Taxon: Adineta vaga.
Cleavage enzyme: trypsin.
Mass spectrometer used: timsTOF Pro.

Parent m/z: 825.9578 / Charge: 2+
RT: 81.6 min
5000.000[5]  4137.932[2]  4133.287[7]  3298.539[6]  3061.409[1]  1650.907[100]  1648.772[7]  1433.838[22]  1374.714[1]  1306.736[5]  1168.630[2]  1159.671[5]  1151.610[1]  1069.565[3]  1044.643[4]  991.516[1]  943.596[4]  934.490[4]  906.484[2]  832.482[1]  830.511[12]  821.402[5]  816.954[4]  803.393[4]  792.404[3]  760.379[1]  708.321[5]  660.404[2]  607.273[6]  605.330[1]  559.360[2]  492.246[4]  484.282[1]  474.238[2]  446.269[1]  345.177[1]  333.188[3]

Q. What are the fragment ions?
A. 333.188 y3 +GTR | 446.269 y4 +L | 559.360 y5 +L | 660.404 y6 +T | 830.511 y8 +LG | 943.596 y9 +I | 1044.643 y10 +T | 1159.671 y11 +D | 1306.736 y12 +F | 345.177 b3 +SEK | 492.246 b4 +F | 607.273 b5 +D | 708.321 b6 +T | 821.402 b7 +I | 934.490 b8 +L | 991.516 b9 +G | 474.238 b4-H2O | 803.393 b7-H2O | 816.954 precursor-H2O²⁺ | 1650.907 precursor

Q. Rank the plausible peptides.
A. SEKFDTILGTLLGTR - near certain

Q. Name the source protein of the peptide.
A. MPN domain-containing protein (EDS130_LOCUS18358, A0A814LYH0, Adineta ricciae), residues 30 to 44 (shared; other genes: 5).

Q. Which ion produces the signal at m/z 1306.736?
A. The annotation at m/z 1306.736 is y12, which stands for the last 12 residues (FDTILGTLLGTR), charge 1+.